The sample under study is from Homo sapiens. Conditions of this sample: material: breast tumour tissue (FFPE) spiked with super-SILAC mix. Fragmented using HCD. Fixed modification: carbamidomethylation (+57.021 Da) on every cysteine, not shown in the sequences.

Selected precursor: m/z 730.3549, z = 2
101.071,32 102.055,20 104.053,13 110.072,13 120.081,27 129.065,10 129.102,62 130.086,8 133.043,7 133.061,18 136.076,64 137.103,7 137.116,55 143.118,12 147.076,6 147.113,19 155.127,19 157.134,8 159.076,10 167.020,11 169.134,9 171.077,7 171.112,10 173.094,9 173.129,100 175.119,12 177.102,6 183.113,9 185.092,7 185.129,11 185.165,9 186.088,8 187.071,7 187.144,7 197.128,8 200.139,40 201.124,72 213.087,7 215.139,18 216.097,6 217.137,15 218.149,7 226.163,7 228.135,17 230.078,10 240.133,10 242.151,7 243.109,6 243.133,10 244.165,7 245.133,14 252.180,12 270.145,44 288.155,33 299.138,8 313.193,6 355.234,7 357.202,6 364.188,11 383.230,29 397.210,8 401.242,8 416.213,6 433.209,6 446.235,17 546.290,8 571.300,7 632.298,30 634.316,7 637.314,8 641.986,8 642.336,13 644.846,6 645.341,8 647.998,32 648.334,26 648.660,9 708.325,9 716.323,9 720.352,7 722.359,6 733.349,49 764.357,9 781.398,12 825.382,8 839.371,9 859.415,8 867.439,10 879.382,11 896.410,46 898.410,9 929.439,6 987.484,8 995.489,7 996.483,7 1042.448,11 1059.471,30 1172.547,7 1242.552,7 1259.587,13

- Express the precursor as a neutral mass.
  From (m/z − 1.00728) × 2 we get 1458.695 Da.

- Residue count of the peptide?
  Length: 13 residues.

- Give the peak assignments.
  a2 173.129, b2 201.124, immonium Y 136.076, y7 733.349, y8 896.410, b3-18 270.145, b3 288.155, immonium Q 101.071, y9 1059.471, y6 632.298, b4-18 383.230, immonium E 102.055, y1 133.061, y4 446.235, y11 1259.587, y9-17 1042.448, int. SLY 364.188, y8-17 879.382, int. TG 159.076, y7-17 716.323, b2-18 183.113, b4 401.242, int. GQ 186.088, b5-18 546.290, y10 1172.547, y11-17 1242.552, int. GE 187.071, int. TGEK 416.213, y2-18 243.109

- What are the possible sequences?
  SISLYYTGEKGQN (good)

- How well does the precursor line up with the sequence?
  Theoretical m/z = 730.3568, thus error = -2.6 ppm.

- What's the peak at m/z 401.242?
  mz=401.242; ion=b4; description=the first 4 residues (SISL), charge 1+

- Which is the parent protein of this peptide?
  Nucleolin (NCL, P19338), residues 458 to 470.

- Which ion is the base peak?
  Assignment for m/z 173.129: a2, i.e. the first 2 residues (SI), charge 1+, minus CO.